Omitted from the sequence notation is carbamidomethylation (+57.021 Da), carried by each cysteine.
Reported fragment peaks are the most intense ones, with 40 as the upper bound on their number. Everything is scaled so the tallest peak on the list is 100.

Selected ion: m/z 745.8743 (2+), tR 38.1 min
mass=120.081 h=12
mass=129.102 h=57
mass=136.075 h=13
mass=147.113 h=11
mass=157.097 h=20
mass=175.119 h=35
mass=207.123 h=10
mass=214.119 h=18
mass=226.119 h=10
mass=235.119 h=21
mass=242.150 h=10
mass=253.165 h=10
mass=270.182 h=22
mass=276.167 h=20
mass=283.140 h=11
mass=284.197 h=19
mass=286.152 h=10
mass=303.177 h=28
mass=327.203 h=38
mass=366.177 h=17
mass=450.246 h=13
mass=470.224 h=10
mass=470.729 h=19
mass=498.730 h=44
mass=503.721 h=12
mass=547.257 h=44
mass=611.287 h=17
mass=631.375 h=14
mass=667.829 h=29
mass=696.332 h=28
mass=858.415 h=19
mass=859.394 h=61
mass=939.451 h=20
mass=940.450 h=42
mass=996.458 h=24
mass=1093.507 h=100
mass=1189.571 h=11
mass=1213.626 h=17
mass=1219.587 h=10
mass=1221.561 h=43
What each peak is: y1 (175.119) | y2 (276.167) | y5 (696.332) | y6 (859.394) | y7 (996.458) | y7(2+) (498.730) | y8 (1093.507) | y8(2+) (547.257) | y10 (1221.561) | y10(2+) (611.287) | y11(2+) (667.829) | b1 (157.097) | b2 (270.182) | b3 (327.203) | a1 (129.102) | int PH-CO (207.123) | int GAP (226.119) | int PH (235.119) | int IGA (242.150) | imm(Y) (136.075)
Possible sequences:
* [+43.0058]-LIGAPHYYEQTR, probability 0.99
Formula: C67H99N19O20
Monoisotopic mass: 1489.7314 Da
Precursor error: +1.8 ppm
Matched intensity: 67%
Neutral mass: 1489.734 Da
Order taken from the database: Y8-Q10

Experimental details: The sample was obtained from Homo sapiens. Recorded for this sample: clinical group: histologically normal; time: adult; material: natural killer cells; extract: basic reversed-phase peptide fractionation; method: basic reversed-phase fractionation, LTQ Orbitrap Elite; fraction: 08. Acquired with HCD fragmentation.